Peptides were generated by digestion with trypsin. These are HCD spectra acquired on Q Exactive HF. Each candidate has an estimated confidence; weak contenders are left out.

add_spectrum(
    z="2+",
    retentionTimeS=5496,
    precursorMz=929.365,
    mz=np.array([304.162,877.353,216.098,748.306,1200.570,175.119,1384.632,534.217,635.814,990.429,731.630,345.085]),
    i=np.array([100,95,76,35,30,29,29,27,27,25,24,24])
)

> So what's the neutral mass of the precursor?
Neutral mass: 1856.715 Da; formula: (m/z − 1.00728) × 2.

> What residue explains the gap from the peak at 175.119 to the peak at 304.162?
The interval measures 129.043 and matches glutamate (E), residue mass 129.043.

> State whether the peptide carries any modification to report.
Yes, as follows: carbamidomethylation on C3 and phosphorylation on S5.

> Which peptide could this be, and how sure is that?
SQC(cam)DS(ph)PLIEDVDDER - high

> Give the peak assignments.
y1 = 175.12, b2 = 216.10, y2 = 304.16, y4 = 534.22, y6 = 748.31, y7 = 877.35, y8 = 990.43, y10 = 1200.57, y12-H3PO4 = 1384.63

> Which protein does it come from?
Resistance to inhibitors of cholinesterase protein 19 (ric-19, P91124), residues 329 to 343.

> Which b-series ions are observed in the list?
b2.

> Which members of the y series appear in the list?
y1, y2, y4, y6, y7, y8 and y10.